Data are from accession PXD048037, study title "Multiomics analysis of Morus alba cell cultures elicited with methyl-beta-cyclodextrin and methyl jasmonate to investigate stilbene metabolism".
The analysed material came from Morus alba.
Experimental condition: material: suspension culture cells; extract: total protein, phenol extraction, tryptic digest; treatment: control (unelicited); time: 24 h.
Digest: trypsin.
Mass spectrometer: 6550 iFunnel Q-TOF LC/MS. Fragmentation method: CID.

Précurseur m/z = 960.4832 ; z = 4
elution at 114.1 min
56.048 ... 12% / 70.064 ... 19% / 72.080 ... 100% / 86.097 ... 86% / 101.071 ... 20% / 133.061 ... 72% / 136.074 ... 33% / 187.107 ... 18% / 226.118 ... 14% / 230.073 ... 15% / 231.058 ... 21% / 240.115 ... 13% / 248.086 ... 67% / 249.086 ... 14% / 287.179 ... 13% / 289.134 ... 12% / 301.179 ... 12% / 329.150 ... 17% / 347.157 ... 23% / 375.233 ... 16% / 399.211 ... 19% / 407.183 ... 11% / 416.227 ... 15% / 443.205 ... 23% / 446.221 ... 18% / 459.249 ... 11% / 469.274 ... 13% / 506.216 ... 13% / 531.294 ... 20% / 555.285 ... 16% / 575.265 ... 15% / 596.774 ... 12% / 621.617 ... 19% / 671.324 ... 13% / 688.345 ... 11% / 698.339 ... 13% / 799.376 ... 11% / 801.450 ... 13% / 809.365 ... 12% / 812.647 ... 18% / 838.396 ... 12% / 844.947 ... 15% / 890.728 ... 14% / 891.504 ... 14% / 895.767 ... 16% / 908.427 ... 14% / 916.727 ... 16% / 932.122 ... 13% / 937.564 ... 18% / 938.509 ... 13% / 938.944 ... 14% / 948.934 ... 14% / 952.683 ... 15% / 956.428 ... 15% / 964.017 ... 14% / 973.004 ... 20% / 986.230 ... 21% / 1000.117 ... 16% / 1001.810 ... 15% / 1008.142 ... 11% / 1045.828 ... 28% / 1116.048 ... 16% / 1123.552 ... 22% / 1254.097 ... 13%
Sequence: SDVPQGGLANVAATVMNLHGLEAPSNYETTLIEVVDN
Confidence: possible, 60%
Alternatives: none of these (possible, 40%)
Interpreted peaks: imm. P = 70.064, imm. V = 72.080, imm. L/I = 86.097, imm. Q = 101.071, y_1+ = 133.061, imm. Y = 136.074, internal PQ = 226.118, y_2-H2O+ = 230.073, y_2-NH3+ = 231.058, y_2+ = 248.086, y_3-H2O+ = 329.150, y_3+ = 347.157, y_4+ = 446.221, y_5+ = 575.265, y_6-NH3+ = 671.324, y_6+ = 688.345, y_7+ = 801.450, b_23++ = 1123.552